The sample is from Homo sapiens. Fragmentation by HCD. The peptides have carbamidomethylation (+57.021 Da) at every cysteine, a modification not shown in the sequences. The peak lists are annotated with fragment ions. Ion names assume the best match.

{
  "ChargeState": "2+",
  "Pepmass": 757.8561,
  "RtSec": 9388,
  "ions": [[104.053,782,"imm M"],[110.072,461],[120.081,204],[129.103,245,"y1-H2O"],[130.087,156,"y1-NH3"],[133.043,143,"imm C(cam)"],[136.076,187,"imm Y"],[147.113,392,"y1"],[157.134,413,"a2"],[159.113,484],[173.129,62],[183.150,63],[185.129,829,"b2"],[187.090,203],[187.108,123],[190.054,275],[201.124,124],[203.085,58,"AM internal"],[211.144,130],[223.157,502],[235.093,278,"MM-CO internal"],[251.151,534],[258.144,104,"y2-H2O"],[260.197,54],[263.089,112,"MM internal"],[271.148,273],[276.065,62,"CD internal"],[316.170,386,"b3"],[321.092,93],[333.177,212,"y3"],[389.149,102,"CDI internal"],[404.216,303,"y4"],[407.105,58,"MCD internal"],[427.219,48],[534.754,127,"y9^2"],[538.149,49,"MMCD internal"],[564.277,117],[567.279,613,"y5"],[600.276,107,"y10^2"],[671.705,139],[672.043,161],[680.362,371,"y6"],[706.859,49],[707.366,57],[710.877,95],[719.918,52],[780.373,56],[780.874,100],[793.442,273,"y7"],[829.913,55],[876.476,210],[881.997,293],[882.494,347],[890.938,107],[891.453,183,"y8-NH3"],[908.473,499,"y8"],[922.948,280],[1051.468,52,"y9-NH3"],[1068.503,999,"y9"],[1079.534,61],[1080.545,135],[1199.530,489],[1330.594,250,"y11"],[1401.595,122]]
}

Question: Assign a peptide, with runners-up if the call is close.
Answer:
1. LAMMCDIIYAGEK: 0.99

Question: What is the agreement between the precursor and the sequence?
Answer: We calculate m/z 757.8562, so the error is -0.2 ppm.

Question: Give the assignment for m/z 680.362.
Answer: That peak, m/z 680.362, is y6: the last 6 residues (IYAGEK), charge 1+.